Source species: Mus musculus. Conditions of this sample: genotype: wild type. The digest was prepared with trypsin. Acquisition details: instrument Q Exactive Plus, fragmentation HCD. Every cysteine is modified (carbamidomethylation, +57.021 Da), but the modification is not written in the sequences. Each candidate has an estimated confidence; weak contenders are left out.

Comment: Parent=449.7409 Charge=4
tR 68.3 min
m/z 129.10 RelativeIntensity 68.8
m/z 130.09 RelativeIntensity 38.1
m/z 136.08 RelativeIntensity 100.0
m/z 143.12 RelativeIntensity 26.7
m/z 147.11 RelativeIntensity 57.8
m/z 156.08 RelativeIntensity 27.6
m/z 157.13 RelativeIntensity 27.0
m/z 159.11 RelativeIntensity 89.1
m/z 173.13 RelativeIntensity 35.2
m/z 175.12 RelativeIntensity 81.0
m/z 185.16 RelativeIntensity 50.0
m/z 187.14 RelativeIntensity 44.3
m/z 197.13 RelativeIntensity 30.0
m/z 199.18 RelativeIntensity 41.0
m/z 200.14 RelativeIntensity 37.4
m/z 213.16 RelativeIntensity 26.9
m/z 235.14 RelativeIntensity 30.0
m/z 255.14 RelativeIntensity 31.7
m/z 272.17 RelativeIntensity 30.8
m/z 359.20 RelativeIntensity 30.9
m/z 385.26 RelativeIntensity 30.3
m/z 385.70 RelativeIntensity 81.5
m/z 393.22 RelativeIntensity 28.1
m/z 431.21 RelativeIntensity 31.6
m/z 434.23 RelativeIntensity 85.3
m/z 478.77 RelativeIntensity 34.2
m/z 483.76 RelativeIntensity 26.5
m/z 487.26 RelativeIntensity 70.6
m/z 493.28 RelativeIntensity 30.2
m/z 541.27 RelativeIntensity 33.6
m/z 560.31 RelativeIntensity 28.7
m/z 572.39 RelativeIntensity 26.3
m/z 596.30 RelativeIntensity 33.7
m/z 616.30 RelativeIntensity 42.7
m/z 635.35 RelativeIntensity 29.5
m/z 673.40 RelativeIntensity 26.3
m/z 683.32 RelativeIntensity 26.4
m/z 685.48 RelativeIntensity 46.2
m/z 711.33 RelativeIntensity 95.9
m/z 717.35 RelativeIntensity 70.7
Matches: {"GHHVLEPPVITEQSPR": "99%"}
Cleavages seen: 10 of 15
Peak assignments:
y1 175.12
y2 272.17
y3 359.20
y4 487.26
y5 616.30
y6 717.35
b4 431.21
b7^2 385.70
b8^2 434.23
b9^2 483.76
y2-17 255.14